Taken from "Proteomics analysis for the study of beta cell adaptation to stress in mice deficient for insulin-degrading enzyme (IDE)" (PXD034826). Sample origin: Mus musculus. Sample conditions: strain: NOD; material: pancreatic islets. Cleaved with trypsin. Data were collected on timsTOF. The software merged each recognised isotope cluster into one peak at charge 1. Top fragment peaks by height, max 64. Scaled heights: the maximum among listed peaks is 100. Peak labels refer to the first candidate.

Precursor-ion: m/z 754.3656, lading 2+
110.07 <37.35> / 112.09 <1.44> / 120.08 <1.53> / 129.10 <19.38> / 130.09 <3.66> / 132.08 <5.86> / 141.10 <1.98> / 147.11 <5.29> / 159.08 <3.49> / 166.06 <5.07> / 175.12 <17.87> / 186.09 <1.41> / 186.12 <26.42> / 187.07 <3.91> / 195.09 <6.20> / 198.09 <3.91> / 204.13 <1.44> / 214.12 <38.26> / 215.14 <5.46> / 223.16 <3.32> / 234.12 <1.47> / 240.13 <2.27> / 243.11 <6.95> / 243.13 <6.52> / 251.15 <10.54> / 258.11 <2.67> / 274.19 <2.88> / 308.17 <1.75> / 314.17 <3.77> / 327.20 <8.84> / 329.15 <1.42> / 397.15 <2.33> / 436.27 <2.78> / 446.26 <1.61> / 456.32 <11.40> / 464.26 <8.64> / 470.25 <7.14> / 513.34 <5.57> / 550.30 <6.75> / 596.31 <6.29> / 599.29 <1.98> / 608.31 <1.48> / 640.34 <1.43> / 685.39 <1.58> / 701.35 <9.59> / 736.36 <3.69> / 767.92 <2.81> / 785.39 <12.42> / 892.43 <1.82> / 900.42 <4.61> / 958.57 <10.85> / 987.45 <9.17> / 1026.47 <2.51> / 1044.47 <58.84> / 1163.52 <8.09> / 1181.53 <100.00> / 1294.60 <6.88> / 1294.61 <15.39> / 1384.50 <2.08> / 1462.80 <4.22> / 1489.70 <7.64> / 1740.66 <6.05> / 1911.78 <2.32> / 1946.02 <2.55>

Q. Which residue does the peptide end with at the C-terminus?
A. Arginine, written R.

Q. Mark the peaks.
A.
mz,ion
110.07,imm H
112.09,imm R-NH3
159.08,internal SA
175.12,y1+
186.12,a2+
195.09,internal HG
214.12,b2+
223.16,internal IH-CO
251.15,internal IH
308.17,internal IHG
327.20,b3+
397.15,internal HGSD
436.27,a4+
464.26,b4+
470.25,y4+
599.29,y5+
608.31,b6+
785.39,y7+
900.42,y8+
987.45,y9+
1044.47,y10+
1163.52,y11-H2O+
1181.53,y11+
1294.61,y12+

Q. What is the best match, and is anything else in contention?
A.
* NVIHGSDSVESAHR (almost certain)

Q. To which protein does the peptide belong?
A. Nucleoside diphosphate kinase 3 (Nme3, Q9WV85), residues 132 to 145; number of other genes with the same peptide: 1.

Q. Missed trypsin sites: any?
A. No.

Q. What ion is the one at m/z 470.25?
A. The annotation at m/z 470.25 is y4+, which stands for the last 4 residues (SAHR), charge 1+.